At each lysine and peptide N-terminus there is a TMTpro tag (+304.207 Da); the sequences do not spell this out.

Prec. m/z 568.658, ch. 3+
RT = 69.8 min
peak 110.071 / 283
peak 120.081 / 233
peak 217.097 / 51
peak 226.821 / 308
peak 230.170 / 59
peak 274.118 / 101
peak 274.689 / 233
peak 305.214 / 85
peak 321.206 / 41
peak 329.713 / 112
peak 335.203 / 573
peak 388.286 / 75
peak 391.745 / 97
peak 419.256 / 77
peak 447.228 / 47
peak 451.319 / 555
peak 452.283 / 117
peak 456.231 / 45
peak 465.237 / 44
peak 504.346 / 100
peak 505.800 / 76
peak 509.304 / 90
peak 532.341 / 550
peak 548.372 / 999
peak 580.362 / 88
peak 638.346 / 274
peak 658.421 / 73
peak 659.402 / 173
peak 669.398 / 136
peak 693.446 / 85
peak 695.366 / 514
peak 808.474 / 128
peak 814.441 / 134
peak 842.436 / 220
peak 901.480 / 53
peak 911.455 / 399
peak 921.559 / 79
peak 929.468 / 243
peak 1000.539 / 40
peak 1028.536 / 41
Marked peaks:
y2	548.372
y1	451.319
b4	695.366
b6-H2O	911.455
b3	638.346
b6	929.468
Imm-F	120.081
y2^2+	274.689
b5	842.436
y3-NH3	659.402
a5	814.441
b1	452.283
b2	509.304
whole tag	305.214
y3-H2O	658.421
b7	1028.536
a7	1000.539
ID: FGEGFSVQPK
Assignment confidence: very strong, 99%
Not ruled out: none
Modified residues: only the fixed ones; Elemental formula: C67[13C]14H124N14[15N]4O21; Monoisotopic mass: 1702.9540 Da; Intensity explained: 58%; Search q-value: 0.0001; Protein's organism: Bdellovibrio bacteriovorus; Measured neutral mass: 1702.952 Da; Residues whose order the peaks leave open: none

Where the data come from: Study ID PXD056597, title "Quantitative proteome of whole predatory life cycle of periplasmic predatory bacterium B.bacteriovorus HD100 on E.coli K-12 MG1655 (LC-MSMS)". Species: Bdellovibrio bacteriovorus HD100. Sample conditions: strain: HD100 and K-12 MG1655; material: cell pellet; genotype: wild type; medium: Ca/HEPES buffer. Cleavage enzyme: trypsin. The measurements were made on Orbitrap Fusion Lumos.